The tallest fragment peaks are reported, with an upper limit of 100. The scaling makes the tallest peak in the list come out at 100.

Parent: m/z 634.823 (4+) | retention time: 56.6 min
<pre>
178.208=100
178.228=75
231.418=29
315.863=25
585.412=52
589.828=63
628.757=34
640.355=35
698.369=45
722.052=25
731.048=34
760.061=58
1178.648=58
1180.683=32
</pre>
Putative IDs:
1. MQSPHAK(gg)ESFTPTEEHVLVVR (low, 60%)
2. something else (low, 40%)
Measured neutral mass: 2535.263 Da
What each peak is:
* 589.828 = y10++
* 1178.648 = y10
* 585.412 = y5
* 698.369 = y17+++
* 640.355 = y11++

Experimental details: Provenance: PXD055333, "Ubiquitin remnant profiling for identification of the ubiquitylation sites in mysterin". The specimen is from Homo sapiens. Protease for the digest: trypsin. Recorded with HCD fragmentation (instrument: Orbitrap Fusion Lumos).